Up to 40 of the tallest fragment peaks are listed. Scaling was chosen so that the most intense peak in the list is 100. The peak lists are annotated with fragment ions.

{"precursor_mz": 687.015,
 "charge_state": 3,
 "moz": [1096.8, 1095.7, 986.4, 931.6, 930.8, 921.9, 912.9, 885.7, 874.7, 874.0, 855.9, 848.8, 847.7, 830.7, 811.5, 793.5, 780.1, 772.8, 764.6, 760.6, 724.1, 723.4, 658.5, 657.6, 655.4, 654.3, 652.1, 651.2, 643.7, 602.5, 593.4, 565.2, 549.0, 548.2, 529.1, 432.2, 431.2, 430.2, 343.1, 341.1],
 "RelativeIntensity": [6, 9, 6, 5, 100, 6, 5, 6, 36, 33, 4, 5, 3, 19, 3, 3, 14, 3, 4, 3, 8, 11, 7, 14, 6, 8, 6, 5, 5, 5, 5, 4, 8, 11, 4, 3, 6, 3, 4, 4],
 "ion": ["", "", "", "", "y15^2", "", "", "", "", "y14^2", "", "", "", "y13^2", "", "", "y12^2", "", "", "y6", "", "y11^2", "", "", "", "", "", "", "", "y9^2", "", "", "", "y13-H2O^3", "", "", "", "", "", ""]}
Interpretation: AQLSTILEEE(cam)KAQQEER (speculative, 10%); alternatively AQLSTILEE(cam)EKAQQEER (speculative, 10%); alternatively AQLSTILEEEKAQQEE(cam)R (speculative, 10%); alternatively AQLSTILEEEKAQQE(cam)ER (speculative, 5%)

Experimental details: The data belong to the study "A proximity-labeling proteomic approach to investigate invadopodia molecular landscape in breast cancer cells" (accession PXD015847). The origin of the sample is Homo sapiens. Sample details: strain: MDA-MB-231; material: cells; extract: avidin pulldown of biotinylated proteins. enzyme=trypsin. The mass spectrometer was LTQ Orbitrap Velos. The fragment scans are low resolution (about ±0.5 m/z).